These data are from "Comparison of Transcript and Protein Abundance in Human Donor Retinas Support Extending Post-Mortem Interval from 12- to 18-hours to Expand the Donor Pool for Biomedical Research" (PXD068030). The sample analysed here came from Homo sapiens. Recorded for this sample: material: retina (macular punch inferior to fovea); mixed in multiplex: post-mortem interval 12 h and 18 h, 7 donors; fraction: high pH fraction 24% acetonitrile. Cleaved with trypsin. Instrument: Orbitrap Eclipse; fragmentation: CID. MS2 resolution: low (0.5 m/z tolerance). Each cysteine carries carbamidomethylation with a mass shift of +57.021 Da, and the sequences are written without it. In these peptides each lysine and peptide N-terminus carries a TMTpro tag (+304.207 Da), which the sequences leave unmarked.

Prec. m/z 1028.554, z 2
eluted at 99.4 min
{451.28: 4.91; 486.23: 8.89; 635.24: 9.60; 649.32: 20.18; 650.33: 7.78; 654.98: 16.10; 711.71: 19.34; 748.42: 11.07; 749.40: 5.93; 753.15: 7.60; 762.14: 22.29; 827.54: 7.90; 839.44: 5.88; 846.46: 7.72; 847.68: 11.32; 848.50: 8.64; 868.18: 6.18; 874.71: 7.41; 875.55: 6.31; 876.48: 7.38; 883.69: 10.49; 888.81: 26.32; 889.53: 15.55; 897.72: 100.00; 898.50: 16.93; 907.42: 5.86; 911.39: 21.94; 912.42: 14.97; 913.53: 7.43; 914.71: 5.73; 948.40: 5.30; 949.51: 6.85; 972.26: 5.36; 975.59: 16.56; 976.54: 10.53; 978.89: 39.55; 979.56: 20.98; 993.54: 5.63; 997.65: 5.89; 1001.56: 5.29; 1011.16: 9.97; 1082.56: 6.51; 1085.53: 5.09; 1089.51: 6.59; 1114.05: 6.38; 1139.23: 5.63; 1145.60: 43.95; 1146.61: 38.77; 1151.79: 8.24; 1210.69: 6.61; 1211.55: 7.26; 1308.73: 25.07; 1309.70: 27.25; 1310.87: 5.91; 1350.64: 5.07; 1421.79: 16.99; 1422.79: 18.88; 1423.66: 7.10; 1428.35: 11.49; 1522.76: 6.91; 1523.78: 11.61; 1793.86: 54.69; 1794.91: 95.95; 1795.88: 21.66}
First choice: IQSNVEGLYLTDGVPF
P(correct): 0.99
Other possibilities: none found
Share of listed intensity explained: 34%; Cleavages seen: 8 of 15; Protein's organism: Homo sapiens; Neutral mass: 2055.093 Da
Labelled peaks:
m/z 635.24: y6
m/z 748.42: y7 +L
m/z 911.39: y8 +Y
m/z 1210.69: y11 +EGL
m/z 1309.70: y12 +V
m/z 846.46: b5
m/z 975.59: b6 +E
m/z 1145.60: b8 +GL
m/z 1308.73: b9 +Y
m/z 1421.79: b10 +L
m/z 1522.76: b11 +T
m/z 1793.86: b14 +DGV
m/z 749.40: y7 isotope
m/z 912.42: y8 isotope
m/z 976.54: b6 isotope
m/z 1146.61: b8 isotope
m/z 1310.87: y12 isotope
m/z 1422.79: b10 isotope